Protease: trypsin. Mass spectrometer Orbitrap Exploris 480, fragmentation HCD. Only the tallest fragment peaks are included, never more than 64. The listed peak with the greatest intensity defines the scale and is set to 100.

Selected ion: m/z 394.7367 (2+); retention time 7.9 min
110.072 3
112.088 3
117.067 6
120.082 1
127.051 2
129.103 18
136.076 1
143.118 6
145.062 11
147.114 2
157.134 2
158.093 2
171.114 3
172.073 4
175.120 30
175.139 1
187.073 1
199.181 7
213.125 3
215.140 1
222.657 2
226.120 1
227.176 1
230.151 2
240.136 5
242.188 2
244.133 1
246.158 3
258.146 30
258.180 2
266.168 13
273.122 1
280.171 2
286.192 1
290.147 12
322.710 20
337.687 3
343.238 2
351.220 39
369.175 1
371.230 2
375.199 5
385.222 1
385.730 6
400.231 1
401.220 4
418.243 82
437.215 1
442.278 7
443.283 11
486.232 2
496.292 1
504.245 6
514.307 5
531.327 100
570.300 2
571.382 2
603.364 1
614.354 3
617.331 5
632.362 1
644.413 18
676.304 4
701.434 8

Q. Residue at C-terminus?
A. R = arginine.

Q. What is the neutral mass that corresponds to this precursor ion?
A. 787.459 Da, i.e. (m/z − 1.00728) × 2.

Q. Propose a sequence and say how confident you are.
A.
1. SGLIKDR	high, 99%

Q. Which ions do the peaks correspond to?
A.
| m/z | ion |
|---|---|
| 112.09 | imm R-NH3 |
| 117.07 | a2 |
| 127.05 | b2-H2O |
| 143.12 | int. GL-CO |
| 145.06 | b2 |
| 158.09 | y1-NH3 |
| 171.11 | int. GL |
| 175.12 | y1 |
| 199.18 | int. LI-CO |
| 227.18 | int. LI |
| 230.15 | a3 |
| 240.14 | b3-H2O |
| 242.19 | int. IK |
| 258.15 | b3 |
| 266.17 | y4++ |
| 273.12 | y2-NH3 |
| 290.15 | y2 |
| 322.71 | y5++ |
| 343.24 | a4 |
| 351.22 | y6++ |
| 371.23 | b4 |
| 385.73 | precursor-H2O++ |
| 400.23 | y3-H2O |
| 401.22 | y3-NH3 |
| 418.24 | y3 |
| 531.33 | y4 |
| 614.35 | b6 |
| 644.41 | y5 |
| 701.43 | y6 |

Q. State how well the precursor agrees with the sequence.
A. The m/z calculates to 394.7349, so the error is +4.6 ppm.

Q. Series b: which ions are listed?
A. b2, b3, b4 and b6.